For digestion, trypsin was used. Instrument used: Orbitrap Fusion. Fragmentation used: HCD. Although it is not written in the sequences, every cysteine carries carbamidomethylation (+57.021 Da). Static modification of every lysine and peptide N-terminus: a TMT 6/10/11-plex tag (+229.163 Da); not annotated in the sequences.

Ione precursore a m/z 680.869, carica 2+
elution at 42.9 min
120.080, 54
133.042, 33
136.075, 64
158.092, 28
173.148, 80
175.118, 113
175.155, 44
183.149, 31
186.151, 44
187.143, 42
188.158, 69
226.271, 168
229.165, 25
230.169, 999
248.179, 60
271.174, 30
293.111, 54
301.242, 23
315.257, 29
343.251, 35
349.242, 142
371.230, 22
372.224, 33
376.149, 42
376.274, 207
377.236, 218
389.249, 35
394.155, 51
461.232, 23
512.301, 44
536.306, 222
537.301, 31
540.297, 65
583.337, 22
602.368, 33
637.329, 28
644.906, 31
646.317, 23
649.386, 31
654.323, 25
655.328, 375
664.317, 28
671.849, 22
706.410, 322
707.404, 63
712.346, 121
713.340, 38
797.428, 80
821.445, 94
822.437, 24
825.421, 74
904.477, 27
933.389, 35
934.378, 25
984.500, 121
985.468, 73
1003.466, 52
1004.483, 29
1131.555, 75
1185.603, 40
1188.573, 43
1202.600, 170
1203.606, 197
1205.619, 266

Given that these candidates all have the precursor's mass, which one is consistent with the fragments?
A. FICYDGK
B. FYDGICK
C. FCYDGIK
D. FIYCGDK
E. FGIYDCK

FYDGICK, choice B. The matched b and y ions number 4 for A, 12 for B, 4 for C, 4 for D and 6 for E.

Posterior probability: 0.99
Annotation: 376.27 y1 | 536.31 y2 | 649.39 y3 | 706.41 y4 | 821.45 y5 | 984.50 y6 | 377.24 b1 | 540.30 b2 | 655.33 b3 | 712.35 b4 | 825.42 b5 | 985.47 b6 | 349.24 a1 | 512.30 a2 | 120.08 imm(F) | 133.04 imm(C(cam)) | 136.08 imm(Y) | 230.17 cleaved tag